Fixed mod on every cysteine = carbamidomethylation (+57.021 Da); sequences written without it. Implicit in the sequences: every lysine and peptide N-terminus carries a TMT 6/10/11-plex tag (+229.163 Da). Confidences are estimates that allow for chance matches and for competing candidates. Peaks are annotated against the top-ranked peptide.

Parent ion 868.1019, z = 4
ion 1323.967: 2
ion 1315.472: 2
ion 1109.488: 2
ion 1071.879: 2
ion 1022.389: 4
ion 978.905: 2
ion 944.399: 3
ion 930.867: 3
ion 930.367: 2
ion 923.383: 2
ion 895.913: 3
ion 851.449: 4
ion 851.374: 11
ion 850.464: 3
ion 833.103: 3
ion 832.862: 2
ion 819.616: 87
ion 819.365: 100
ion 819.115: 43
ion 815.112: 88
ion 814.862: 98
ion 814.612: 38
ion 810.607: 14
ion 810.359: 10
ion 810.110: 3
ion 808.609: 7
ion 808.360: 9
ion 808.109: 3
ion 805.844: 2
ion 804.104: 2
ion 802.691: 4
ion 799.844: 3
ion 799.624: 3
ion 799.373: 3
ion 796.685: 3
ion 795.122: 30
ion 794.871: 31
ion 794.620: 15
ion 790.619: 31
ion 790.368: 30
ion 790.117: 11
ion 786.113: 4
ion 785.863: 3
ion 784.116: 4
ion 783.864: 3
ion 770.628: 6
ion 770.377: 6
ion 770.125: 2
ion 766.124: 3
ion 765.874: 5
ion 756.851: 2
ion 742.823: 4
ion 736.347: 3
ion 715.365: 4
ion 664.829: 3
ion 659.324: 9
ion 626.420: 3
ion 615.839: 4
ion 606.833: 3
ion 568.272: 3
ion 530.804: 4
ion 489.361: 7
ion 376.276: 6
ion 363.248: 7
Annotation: 376.276 (y(1)); 489.361 (y(2)); 626.420 (y(3)); 363.248 (y(4)(2+)); 530.804 (y(7)(2+)); 664.829 (y(9)(2+)); 805.844 (y(11)(2+)); 944.399 (y(13)(2+)); 736.347 (b(4)); 851.374 (b(5)); 568.272 (b(7)(2+)); 930.367 (b(12)(2+)); 615.839 (y(9)-98(2+)); 756.851 (y(11)-98(2+)); 978.905 (y(14)-98(2+)); 659.324 (b(9)-98(2+)); 742.823 (b(10)-98(2+)); 799.844 (b(11)-98(2+)); 1022.389 (b(14)-98(2+)); 1323.967 (b(19)-98(2+)); 930.867 (b(12)(2+) M+1)
Shortlist:
- NYNDDQRS(ph)LS(ph)NYS(ph)DTS(ph)YGDVHLK: 60%
- NYNDDQRS(ph)LS(ph)NYS(ph)DT(ph)SYGDVHLK: 30%
The site of the modification is ambiguous.
From protein: Phospholipid-transporting ATPase, putative (PF3D7_1223400, Q8I5I3); Protein positions: 863-885

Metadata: The sample material stems from Plasmodium falciparum 3D7. Enzyme used for proteolysis: trypsin. Which instrument and fragmentation? Orbitrap Eclipse and CID.